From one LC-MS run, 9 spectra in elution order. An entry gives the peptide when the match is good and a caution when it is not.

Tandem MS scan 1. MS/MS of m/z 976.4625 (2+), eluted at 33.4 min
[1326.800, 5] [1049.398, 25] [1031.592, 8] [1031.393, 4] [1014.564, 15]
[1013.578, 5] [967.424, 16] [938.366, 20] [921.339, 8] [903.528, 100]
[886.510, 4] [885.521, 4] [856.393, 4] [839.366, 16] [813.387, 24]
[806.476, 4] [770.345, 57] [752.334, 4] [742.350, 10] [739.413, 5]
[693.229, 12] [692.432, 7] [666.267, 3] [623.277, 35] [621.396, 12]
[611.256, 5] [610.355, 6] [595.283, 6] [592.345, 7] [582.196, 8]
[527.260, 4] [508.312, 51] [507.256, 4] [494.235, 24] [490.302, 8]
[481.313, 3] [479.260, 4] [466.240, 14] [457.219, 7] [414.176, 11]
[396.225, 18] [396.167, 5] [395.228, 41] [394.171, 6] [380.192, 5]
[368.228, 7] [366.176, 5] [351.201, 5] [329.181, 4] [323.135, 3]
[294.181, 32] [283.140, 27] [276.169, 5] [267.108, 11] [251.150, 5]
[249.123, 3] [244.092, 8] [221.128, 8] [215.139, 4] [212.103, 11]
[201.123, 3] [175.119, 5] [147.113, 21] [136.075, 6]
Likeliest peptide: AGDIHEFC[+47.9847]QPNAILTFK
ID confidence: fairly high
Share of listed intensity explained: 78%
Cleavages seen: 13 of 16
Species: Acetivibrio thermocellus
Annotated peaks:
[1326.800, 5](n/a) [1049.398, 25](b9) [1031.592, 8](y9) [1031.393, 4](b9-H2O) [1014.564, 15](y9-NH3)
[1013.578, 5](y9-H2O) [967.424, 16](n/a) [938.366, 20](n/a) [921.339, 8](b8) [903.528, 100](y8)
[886.510, 4](n/a) [885.521, 4](y8-H2O) [856.393, 4](n/a) [839.366, 16](n/a) [813.387, 24](n/a)
[806.476, 4](y7) [770.345, 57](b7) [752.334, 4](b7-H2O) [742.350, 10](a7) [739.413, 5](n/a)
[693.229, 12](n/a) [692.432, 7](y6) [666.267, 3](b12^2) [623.277, 35](b6) [621.396, 12](y5)
[611.256, 5](n/a) [610.355, 6](internal-PNAILT) [595.283, 6](a6) [592.345, 7](n/a) [582.196, 8](n/a)
[527.260, 4](internal-IHEF) [508.312, 51](y4) [507.256, 4](n/a) [494.235, 24](b5) [490.302, 8](y4-H2O)
[481.313, 3](n/a) [479.260, 4](n/a) [466.240, 14](a5) [457.219, 7](n/a) [414.176, 11](internal-HEF)
[396.225, 18](internal-PNAI) [396.167, 5](internal-HEF-H2O) [395.228, 41](y3) [394.171, 6](n/a) [380.192, 5](internal-IHE)
[368.228, 7](n/a) [366.176, 5](internal-DIH) [351.201, 5](n/a) [329.181, 4](n/a) [323.135, 3](n/a)
[294.181, 32](y2) [283.140, 27](internal-PNA) [276.169, 5](y2-H2O) [267.108, 11](internal-HE) [251.150, 5](internal-IH)
[249.123, 3](internal-TF) [244.092, 8](b3) [221.128, 8](internal-TF-CO) [215.139, 4](internal-LT) [212.103, 11](internal-PN)
[201.123, 3](n/a) [175.119, 5](n/a) [147.113, 21](y1) [136.075, 6](n/a)

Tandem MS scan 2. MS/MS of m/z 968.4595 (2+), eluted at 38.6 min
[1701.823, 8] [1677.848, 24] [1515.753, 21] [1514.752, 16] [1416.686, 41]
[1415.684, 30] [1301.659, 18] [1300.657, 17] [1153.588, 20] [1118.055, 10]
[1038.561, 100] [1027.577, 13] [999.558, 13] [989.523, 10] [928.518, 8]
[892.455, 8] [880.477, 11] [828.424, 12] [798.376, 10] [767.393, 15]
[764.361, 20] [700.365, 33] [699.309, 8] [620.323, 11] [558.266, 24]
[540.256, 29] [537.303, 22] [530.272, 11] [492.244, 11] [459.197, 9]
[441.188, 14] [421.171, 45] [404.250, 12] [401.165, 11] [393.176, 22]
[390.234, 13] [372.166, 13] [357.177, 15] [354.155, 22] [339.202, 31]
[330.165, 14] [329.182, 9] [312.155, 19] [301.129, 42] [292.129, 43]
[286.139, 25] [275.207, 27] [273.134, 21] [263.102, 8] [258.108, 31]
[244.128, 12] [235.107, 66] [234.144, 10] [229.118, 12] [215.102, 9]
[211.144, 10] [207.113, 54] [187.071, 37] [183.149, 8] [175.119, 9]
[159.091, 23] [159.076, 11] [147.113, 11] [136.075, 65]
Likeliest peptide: YAGEVDFDPLQYFDKK isolated at M+1
ID confidence: high
Share of listed intensity explained: 67%
Cleavages seen: 13 of 15
Species: Coprothermobacter proteolyticus
Annotated peaks:
[1701.823, 8](n/a) [1677.848, 24](n/a) [1515.753, 21](y12 iso1) [1514.752, 16](y12) [1416.686, 41](y11 iso1)
[1415.684, 30](y11) [1301.659, 18](y10 iso1) [1300.657, 17](y10) [1153.588, 20](y9) [1118.055, 10](n/a)
[1038.561, 100](y8) [1027.577, 13](n/a) [999.558, 13](n/a) [989.523, 10](n/a) [928.518, 8](n/a)
[892.455, 8](n/a) [880.477, 11](n/a) [828.424, 12](y6) [798.376, 10](n/a) [767.393, 15](n/a)
[764.361, 20](internal-PLQYFD) [700.365, 33](y5) [699.309, 8](n/a) [620.323, 11](n/a) [558.266, 24](n/a)
[540.256, 29](n/a) [537.303, 22](y4) [530.272, 11](n/a) [492.244, 11](n/a) [459.197, 9](n/a)
[441.188, 14](n/a) [421.171, 45](b4) [404.250, 12](n/a) [401.165, 11](internal-GEVD) [393.176, 22](a4)
[390.234, 13](y3) [372.166, 13](n/a) [357.177, 15](internal-AGEV) [354.155, 22](n/a) [339.202, 31](internal-PLQ)
[330.165, 14](n/a) [329.182, 9](n/a) [312.155, 19](n/a) [301.129, 42](n/a) [292.129, 43](b3)
[286.139, 25](internal-GEV) [275.207, 27](y2) [273.134, 21](n/a) [263.102, 8](internal-DF) [258.108, 31](internal-AGE)
[244.128, 12](internal-DK) [235.107, 66](b2) [234.144, 10](n/a) [229.118, 12](internal-EV) [215.102, 9](internal-VD)
[211.144, 10](internal-PL) [207.113, 54](a2) [187.071, 37](internal-GE) [183.149, 8](internal-PL-CO) [175.119, 9](n/a)
[159.091, 23](n/a) [159.076, 11](internal-GE-CO) [147.113, 11](y1) [136.075, 65](imm Y)

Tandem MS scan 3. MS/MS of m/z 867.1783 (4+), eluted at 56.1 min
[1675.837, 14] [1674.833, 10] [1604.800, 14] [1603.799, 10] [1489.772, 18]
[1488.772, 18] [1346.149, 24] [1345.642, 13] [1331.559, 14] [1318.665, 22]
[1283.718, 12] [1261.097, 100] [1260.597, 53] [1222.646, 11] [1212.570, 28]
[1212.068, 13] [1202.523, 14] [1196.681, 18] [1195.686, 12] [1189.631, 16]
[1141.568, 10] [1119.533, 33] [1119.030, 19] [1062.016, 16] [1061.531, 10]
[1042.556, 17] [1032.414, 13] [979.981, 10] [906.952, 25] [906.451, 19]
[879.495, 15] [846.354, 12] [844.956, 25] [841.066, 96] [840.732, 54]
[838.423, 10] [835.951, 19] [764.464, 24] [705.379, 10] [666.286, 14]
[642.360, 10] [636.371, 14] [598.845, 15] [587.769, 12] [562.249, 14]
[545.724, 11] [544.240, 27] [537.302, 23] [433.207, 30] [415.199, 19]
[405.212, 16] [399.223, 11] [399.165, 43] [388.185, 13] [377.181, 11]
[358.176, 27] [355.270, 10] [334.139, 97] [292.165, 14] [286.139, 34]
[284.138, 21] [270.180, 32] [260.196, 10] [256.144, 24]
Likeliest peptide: EVFGEVLGLPWDYFHADGIEFYDKVNYLK isolated at M+2
ID confidence: high
Share of listed intensity explained: 76%
Cleavages seen: 19 of 28
Species: Acetivibrio thermocellus
Annotated peaks:
[1675.837, 14](y14 iso1) [1674.833, 10](y14) [1604.800, 14](y13 iso1) [1603.799, 10](y13) [1489.772, 18](y12 iso1)
[1488.772, 18](y12) [1346.149, 24](y22^2 iso1) [1345.642, 13](y22^2) [1331.559, 14](n/a) [1318.665, 22](y10)
[1283.718, 12](n/a) [1261.097, 100](y20^2 iso1) [1260.597, 53](y20^2) [1222.646, 11](n/a) [1212.570, 28](y19^2 iso1)
[1212.068, 13](y19^2) [1202.523, 14](n/a) [1196.681, 18](n/a) [1195.686, 12](n/a) [1189.631, 16](y9)
[1141.568, 10](n/a) [1119.533, 33](y18^2 iso1) [1119.030, 19](y18^2) [1062.016, 16](n/a) [1061.531, 10](n/a)
[1042.556, 17](y8) [1032.414, 13](n/a) [979.981, 10](y16^2) [906.952, 25](y15^2 iso1) [906.451, 19](y15^2)
[879.495, 15](y7) [846.354, 12](internal-PWDYFH) [844.956, 25](n/a) [841.066, 96](y20^3 iso1) [840.732, 54](y20^3)
[838.423, 10](n/a) [835.951, 19](n/a) [764.464, 24](y6) [705.379, 10](n/a) [666.286, 14](n/a)
[642.360, 10](n/a) [636.371, 14](y5) [598.845, 15](n/a) [587.769, 12](n/a) [562.249, 14](b5)
[545.724, 11](n/a) [544.240, 27](b5-H2O) [537.302, 23](y4) [433.207, 30](b4) [415.199, 19](b4-H2O)
[405.212, 16](a4) [399.223, 11](internal-GEVL) [399.165, 43](internal-PWD) [388.185, 13](n/a) [377.181, 11](internal-VNY)
[358.176, 27](b3-H2O) [355.270, 10](n/a) [334.139, 97](internal-FGE) [292.165, 14](n/a) [286.139, 34](internal-GEV)
[284.138, 21](n/a) [270.180, 32](internal-VLG) [260.196, 10](y2) [256.144, 24](n/a)

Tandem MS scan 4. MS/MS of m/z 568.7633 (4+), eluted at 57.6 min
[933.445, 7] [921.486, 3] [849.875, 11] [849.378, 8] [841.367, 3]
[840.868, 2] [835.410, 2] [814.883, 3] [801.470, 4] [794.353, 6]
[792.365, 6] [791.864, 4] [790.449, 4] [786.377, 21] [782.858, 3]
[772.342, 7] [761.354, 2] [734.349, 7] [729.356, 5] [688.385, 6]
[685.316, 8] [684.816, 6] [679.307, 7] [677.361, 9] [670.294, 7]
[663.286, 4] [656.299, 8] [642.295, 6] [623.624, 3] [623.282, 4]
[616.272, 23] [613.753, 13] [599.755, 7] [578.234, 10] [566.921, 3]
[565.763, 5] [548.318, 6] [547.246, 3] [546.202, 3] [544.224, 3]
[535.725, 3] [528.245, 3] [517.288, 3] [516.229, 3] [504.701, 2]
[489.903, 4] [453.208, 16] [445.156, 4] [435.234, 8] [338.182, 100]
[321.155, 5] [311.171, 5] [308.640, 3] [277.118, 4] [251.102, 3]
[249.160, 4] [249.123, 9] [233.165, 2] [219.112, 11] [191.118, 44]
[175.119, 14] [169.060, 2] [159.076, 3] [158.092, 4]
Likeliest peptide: unassigned

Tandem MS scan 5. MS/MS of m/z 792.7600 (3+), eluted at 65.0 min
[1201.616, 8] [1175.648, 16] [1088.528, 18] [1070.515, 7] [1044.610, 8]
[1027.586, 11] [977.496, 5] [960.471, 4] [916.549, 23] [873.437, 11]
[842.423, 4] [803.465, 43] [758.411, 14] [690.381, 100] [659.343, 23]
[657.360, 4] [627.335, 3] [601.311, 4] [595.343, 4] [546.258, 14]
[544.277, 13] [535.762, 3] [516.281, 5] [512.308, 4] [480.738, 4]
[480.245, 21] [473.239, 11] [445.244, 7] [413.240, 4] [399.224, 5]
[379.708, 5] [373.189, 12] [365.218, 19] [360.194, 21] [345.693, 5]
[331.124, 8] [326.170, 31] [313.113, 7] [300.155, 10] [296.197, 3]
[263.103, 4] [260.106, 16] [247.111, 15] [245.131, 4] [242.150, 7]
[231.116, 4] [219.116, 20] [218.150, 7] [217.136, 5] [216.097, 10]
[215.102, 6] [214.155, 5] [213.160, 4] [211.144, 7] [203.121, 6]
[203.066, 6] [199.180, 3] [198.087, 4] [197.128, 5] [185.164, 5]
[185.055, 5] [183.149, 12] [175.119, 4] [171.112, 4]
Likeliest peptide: MVIGELIDSQ[+0.9840]IMQLLPIDFAK isolated at M+1
ID confidence: medium
Other candidates: MVIGELIDSQIMQLLPIDFAK isolated at M+2 [very low]
Deamidation and a 13C precursor both add about 1 Da.
Species: Acetivibrio thermocellus
Annotated peaks, assuming the first:
[1201.616, 8](n/a) [1175.648, 16](y10) [1088.528, 18](n/a) [1070.515, 7](b10-NH3) [1044.610, 8](y9)
[1027.586, 11](y9-NH3) [977.496, 5](n/a) [960.471, 4](n/a) [916.549, 23](y8) [873.437, 11](n/a)
[842.423, 4](n/a) [803.465, 43](y7) [758.411, 14](n/a) [690.381, 100](y6) [659.343, 23](n/a)
[657.360, 4](n/a) [627.335, 3](n/a) [601.311, 4](n/a) [595.343, 4](n/a) [546.258, 14](n/a)
[544.277, 13](internal-PIDFA) [535.762, 3](n/a) [516.281, 5](n/a) [512.308, 4](n/a) [480.738, 4](n/a)
[480.245, 21](y4) [473.239, 11](internal-PIDF) [445.244, 7](n/a) [413.240, 4](internal-IGEL) [399.224, 5](internal-VIGE)
[379.708, 5](n/a) [373.189, 12](internal-IMQ) [365.218, 19](y3) [360.194, 21](n/a) [345.693, 5](y6^2)
[331.124, 8](n/a) [326.170, 31](internal-PID) [313.113, 7](n/a) [300.155, 10](internal-IGE) [296.197, 3](n/a)
[263.103, 4](n/a) [260.106, 16](n/a) [247.111, 15](n/a) [245.131, 4](n/a) [242.150, 7](n/a)
[231.116, 4](b2) [219.116, 20](n/a) [218.150, 7](y2) [217.136, 5](n/a) [216.097, 10](n/a)
[215.102, 6](n/a) [214.155, 5](n/a) [213.160, 4](n/a) [211.144, 7](n/a) [203.121, 6](a2)
[203.066, 6](n/a) [199.180, 3](n/a) [198.087, 4](n/a) [197.128, 5](n/a) [185.164, 5](n/a)
[185.055, 5](n/a) [183.149, 12](n/a) [175.119, 4](n/a) [171.112, 4](n/a)

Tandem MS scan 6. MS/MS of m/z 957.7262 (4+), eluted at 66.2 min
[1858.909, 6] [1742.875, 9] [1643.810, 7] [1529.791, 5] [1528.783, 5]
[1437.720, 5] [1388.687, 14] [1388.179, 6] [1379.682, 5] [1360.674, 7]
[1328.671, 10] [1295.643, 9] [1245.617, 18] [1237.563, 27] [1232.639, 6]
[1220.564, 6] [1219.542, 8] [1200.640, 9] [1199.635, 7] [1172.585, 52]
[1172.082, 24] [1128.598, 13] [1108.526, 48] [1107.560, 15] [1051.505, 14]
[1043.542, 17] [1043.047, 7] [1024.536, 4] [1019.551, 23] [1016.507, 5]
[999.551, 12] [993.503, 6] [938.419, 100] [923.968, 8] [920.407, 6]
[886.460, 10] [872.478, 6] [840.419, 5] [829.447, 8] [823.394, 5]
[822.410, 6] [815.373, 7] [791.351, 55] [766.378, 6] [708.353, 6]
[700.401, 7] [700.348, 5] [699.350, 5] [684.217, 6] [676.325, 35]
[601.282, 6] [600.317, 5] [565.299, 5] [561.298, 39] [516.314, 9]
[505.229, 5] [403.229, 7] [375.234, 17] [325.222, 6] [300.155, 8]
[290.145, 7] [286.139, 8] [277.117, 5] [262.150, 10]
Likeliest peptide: KPVFEVEGLEAESLDVDKVEEFVEGIFDDGELSR isolated at M+2
ID confidence: high
Share of listed intensity explained: 80%
Cleavages seen: 26 of 33
Species: Methanothermobacter thermautotrophicus
Annotated peaks:
[1858.909, 6](n/a) [1742.875, 9](b16) [1643.810, 7](b15) [1529.791, 5](b14 iso1) [1528.783, 5](b14)
[1437.720, 5](n/a) [1388.687, 14](b25^2 iso1) [1388.179, 6](b25^2) [1379.682, 5](n/a) [1360.674, 7](n/a)
[1328.671, 10](b12) [1295.643, 9](n/a) [1245.617, 18](b22^2) [1237.563, 27](y11) [1232.639, 6](n/a)
[1220.564, 6](n/a) [1219.542, 8](n/a) [1200.640, 9](b11 iso1) [1199.635, 7](b11) [1172.585, 52](b21^2 iso1)
[1172.082, 24](b21^2) [1128.598, 13](b10) [1108.526, 48](y10) [1107.560, 15](b20^2) [1051.505, 14](y9)
[1043.542, 17](b19^2 iso1) [1043.047, 7](b19^2) [1024.536, 4](n/a) [1019.551, 23](n/a) [1016.507, 5](n/a)
[999.551, 12](b9) [993.503, 6](b18^2) [938.419, 100](y8) [923.968, 8](n/a) [920.407, 6](y8-H2O)
[886.460, 10](b8) [872.478, 6](n/a) [840.419, 5](n/a) [829.447, 8](b7) [823.394, 5](n/a)
[822.410, 6](b15^2) [815.373, 7](n/a) [791.351, 55](y7) [766.378, 6](n/a) [708.353, 6](b13^2)
[700.401, 7](b6) [700.348, 5](n/a) [699.350, 5](b13-H2O^2) [684.217, 6](n/a) [676.325, 35](y6)
[601.282, 6](n/a) [600.317, 5](b11^2) [565.299, 5](n/a) [561.298, 39](y5) [516.314, 9](n/a)
[505.229, 5](internal-FEVE) [403.229, 7](n/a) [375.234, 17](y3) [325.222, 6](b3) [300.155, 8](internal-EGL)
[290.145, 7](n/a) [286.139, 8](internal-VEG) [277.117, 5](internal-FE) [262.150, 10](y2)

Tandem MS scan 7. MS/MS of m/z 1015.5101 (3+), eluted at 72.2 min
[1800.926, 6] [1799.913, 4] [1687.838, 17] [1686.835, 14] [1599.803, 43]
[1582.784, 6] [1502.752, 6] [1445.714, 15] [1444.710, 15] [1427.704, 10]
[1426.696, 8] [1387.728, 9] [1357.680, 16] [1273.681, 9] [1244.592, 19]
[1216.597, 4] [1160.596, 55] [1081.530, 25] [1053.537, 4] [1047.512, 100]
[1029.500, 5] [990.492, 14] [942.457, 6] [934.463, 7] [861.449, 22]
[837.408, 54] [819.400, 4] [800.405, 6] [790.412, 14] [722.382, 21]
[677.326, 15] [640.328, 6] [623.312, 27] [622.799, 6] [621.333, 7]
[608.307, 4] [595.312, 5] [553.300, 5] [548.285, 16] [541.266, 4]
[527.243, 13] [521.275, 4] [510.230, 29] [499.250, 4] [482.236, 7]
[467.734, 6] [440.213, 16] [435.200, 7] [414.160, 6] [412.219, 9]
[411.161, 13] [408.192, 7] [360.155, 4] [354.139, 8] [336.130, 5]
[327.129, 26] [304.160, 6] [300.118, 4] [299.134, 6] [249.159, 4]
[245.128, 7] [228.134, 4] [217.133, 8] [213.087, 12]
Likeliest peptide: SEHGVIVDPFYLSPENLIGDALELMER isolated at M+1
ID confidence: high
Share of listed intensity explained: 64%
Cleavages seen: 18 of 26
Species: Tepidanaerobacter acetatoxydans
Annotated peaks:
[1800.926, 6](y16 iso1) [1799.913, 4](y16) [1687.838, 17](y15 iso1) [1686.835, 14](y15) [1599.803, 43](y14)
[1582.784, 6](y14-NH3) [1502.752, 6](y13) [1445.714, 15](b13 iso1) [1444.710, 15](b13) [1427.704, 10](b13-H2O iso1)
[1426.696, 8](b13-H2O) [1387.728, 9](n/a) [1357.680, 16](b12) [1273.681, 9](n/a) [1244.592, 19](b11)
[1216.597, 4](a11) [1160.596, 55](n/a) [1081.530, 25](b10) [1053.537, 4](a10) [1047.512, 100](n/a)
[1029.500, 5](n/a) [990.492, 14](n/a) [942.457, 6](n/a) [934.463, 7](b9) [861.449, 22](y7)
[837.408, 54](b8) [819.400, 4](b8-H2O) [800.405, 6](y14^2) [790.412, 14](y6) [722.382, 21](b7)
[677.326, 15](y5) [640.328, 6](n/a) [623.312, 27](b6) [622.799, 6](b11^2) [621.333, 7](y11-H2O^2)
[608.307, 4](internal-PFYLS) [595.312, 5](n/a) [553.300, 5](n/a) [548.285, 16](y4) [541.266, 4](b10^2)
[527.243, 13](n/a) [521.275, 4](internal-PFYL) [510.230, 29](b5) [499.250, 4](n/a) [482.236, 7](a5)
[467.734, 6](b9^2) [440.213, 16](n/a) [435.200, 7](y3) [414.160, 6](n/a) [412.219, 9](n/a)
[411.161, 13](b4) [408.192, 7](internal-PFY) [360.155, 4](internal-DPF) [354.139, 8](b3) [336.130, 5](b3-H2O)
[327.129, 26](n/a) [304.160, 6](y2) [300.118, 4](n/a) [299.134, 6](n/a) [249.159, 4](n/a)
[245.128, 7](internal-PF) [228.134, 4](internal-NL) [217.133, 8](internal-PF-CO) [213.087, 12](internal-DP)

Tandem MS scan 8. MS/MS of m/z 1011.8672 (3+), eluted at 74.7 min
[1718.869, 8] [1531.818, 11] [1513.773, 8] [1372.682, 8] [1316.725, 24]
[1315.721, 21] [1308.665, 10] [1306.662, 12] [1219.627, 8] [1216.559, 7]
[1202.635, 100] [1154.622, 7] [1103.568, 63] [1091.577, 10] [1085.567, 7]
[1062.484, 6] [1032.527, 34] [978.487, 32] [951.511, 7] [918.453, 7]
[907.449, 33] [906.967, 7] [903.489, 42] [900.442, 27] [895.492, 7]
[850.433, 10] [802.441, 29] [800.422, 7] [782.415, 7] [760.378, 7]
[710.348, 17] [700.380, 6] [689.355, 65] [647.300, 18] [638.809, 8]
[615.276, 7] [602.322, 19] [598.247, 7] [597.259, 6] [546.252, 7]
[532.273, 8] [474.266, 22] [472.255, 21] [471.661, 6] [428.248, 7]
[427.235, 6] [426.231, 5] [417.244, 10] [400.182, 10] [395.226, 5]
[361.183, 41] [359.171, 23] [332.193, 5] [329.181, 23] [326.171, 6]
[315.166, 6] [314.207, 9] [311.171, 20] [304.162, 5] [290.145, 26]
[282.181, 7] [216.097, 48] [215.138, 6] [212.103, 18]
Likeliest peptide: SVGSSQSIATPNFIINTIVAETLSQIADR isolated at M+1
ID confidence: low
Other candidates: SVGSSQSIATPNFIIN[+0.9840]TIVAETLSQIADR [very low]
Deamidation and a 13C precursor both add about 1 Da.
Species: Acetivibrio thermocellus
Annotated peaks, assuming the first:
[1718.869, 8](n/a) [1531.818, 11](n/a) [1513.773, 8](y14-NH3) [1372.682, 8](b14-NH3) [1316.725, 24](y12 iso1)
[1315.721, 21](y12) [1308.665, 10](n/a) [1306.662, 12](n/a) [1219.627, 8](n/a) [1216.559, 7](n/a)
[1202.635, 100](y11) [1154.622, 7](n/a) [1103.568, 63](y10) [1091.577, 10](n/a) [1085.567, 7](y10-H2O)
[1062.484, 6](n/a) [1032.527, 34](y9) [978.487, 32](n/a) [951.511, 7](n/a) [918.453, 7](b10)
[907.449, 33](n/a) [906.967, 7](n/a) [903.489, 42](y8) [900.442, 27](b10-H2O) [895.492, 7](n/a)
[850.433, 10](n/a) [802.441, 29](y7) [800.422, 7](n/a) [782.415, 7](n/a) [760.378, 7](n/a)
[710.348, 17](n/a) [700.380, 6](y13-NH3^2) [689.355, 65](y6) [647.300, 18](n/a) [638.809, 8](n/a)
[615.276, 7](b7-H2O) [602.322, 19](y5) [598.247, 7](n/a) [597.259, 6](n/a) [546.252, 7](b6)
[532.273, 8](n/a) [474.266, 22](y4) [472.255, 21](internal-PNFI) [471.661, 6](n/a) [428.248, 7](internal-NTIV)
[427.235, 6](n/a) [426.231, 5](n/a) [417.244, 10](n/a) [400.182, 10](b5-H2O) [395.226, 5](n/a)
[361.183, 41](y3) [359.171, 23](internal-PNF) [332.193, 5](n/a) [329.181, 23](internal-QSI) [326.171, 6](n/a)
[315.166, 6](n/a) [314.207, 9](internal-TIV) [311.171, 20](internal-QSI-H2O) [304.162, 5](n/a) [290.145, 26](y2)
[282.181, 7](n/a) [216.097, 48](internal-SQ) [215.138, 6](internal-TI) [212.103, 18](internal-PN)

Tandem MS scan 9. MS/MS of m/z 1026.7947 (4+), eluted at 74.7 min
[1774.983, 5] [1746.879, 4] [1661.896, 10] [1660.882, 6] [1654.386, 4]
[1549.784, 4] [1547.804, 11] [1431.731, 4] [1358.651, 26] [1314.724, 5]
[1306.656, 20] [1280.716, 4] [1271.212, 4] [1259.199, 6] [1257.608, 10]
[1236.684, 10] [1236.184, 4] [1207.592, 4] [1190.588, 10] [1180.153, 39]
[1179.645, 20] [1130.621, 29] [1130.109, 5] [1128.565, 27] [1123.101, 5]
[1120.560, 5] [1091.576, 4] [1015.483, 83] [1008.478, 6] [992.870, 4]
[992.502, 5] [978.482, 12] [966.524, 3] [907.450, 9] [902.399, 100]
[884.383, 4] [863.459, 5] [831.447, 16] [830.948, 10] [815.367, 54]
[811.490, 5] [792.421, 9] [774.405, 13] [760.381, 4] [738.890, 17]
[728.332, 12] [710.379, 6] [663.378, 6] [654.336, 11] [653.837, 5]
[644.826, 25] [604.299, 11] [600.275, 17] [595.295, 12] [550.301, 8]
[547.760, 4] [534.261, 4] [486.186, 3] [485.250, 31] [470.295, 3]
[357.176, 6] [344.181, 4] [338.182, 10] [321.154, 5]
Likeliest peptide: IPPQNIEAEQSVLGAILLDKEVLSSVTEIISSQDFYR isolated at M+2
ID confidence: high
Share of listed intensity explained: 71%
Cleavages seen: 23 of 36
Species: Acetivibrio thermocellus
Annotated peaks:
[1774.983, 5](n/a) [1746.879, 4](n/a) [1661.896, 10](b16 iso1) [1660.882, 6](b16) [1654.386, 4](n/a)
[1549.784, 4](n/a) [1547.804, 11](b15) [1431.731, 4](n/a) [1358.651, 26](y11) [1314.724, 5](n/a)
[1306.656, 20](b12) [1280.716, 4](n/a) [1271.212, 4](n/a) [1259.199, 6](n/a) [1257.608, 10](y10)
[1236.684, 10](b23^2 iso1) [1236.184, 4](b23^2) [1207.592, 4](b11) [1190.588, 10](n/a) [1180.153, 39](b22^2 iso1)
[1179.645, 20](b22^2) [1130.621, 29](n/a) [1130.109, 5](b21^2) [1128.565, 27](y9) [1123.101, 5](n/a)
[1120.560, 5](b10) [1091.576, 4](n/a) [1015.483, 83](y8) [1008.478, 6](n/a) [992.870, 4](n/a)
[992.502, 5](b9) [978.482, 12](y17-NH3^2) [966.524, 3](n/a) [907.450, 9](n/a) [902.399, 100](y7)
[884.383, 4](y7-H2O) [863.459, 5](b8) [831.447, 16](n/a) [830.948, 10](n/a) [815.367, 54](y6)
[811.490, 5](n/a) [792.421, 9](b7) [774.405, 13](b7-H2O) [760.381, 4](n/a) [738.890, 17](n/a)
[728.332, 12](y5) [710.379, 6](n/a) [663.378, 6](b6) [654.336, 11](n/a) [653.837, 5](n/a)
[644.826, 25](n/a) [604.299, 11](n/a) [600.275, 17](y4) [595.295, 12](n/a) [550.301, 8](b5)
[547.760, 4](n/a) [534.261, 4](n/a) [486.186, 3](n/a) [485.250, 31](y3) [470.295, 3](internal-LLDK)
[357.176, 6](internal-NIE) [344.181, 4](internal-TEI) [338.182, 10](y2) [321.154, 5](y2-NH3)

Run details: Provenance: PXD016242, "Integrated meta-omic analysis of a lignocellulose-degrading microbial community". Sample conditions: organism: SEM1b microbial consortium (Ruminiclostridium thermocellum, Coprothermobacter proteolyticus, Methanothermobacter thermautotrophicus and others); material: cells from culture; medium: spruce cellulose medium; time: 18 h. The proteins were cleaved with trypsin. Data were collected with HCD fragmentation on Q Exactive.